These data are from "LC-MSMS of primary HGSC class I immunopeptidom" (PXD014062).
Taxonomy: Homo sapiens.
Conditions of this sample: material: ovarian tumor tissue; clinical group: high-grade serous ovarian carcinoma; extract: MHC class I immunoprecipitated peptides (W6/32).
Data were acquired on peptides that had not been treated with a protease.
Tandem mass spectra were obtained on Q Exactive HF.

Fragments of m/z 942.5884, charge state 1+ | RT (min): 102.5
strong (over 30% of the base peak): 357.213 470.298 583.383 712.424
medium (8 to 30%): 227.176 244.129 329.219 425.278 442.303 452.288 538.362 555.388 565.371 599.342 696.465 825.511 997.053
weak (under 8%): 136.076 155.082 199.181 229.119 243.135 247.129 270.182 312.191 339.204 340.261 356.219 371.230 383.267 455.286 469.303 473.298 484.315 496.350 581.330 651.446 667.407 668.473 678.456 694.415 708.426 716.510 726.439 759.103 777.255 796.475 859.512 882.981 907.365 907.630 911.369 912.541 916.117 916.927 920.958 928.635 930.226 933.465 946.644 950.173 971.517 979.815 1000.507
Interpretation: LDKILELV
Reliability: medium
Also possible: ILSGVILEV - very low
The fragments do not clearly separate these candidates.
Measured neutral mass: 941.581 Da
Assignments (best match): internal IL-CO at 199.181; internal IL at 227.176; b2 at 229.119; internal LE at 243.135; internal DK at 244.129; a3 at 329.219; internal ILE at 356.219; b3 at 357.213; a4 at 442.303; b4-H2O at 452.288; y4-H2O at 455.286; internal ILEL at 469.303; b4 at 470.298; y4 at 473.298; internal KILE at 484.315; a5 at 555.388; b5-H2O at 565.371; b5 at 583.383; b6-H2O at 694.415; y6-H2O at 696.465; b6 at 712.424; b7 at 825.511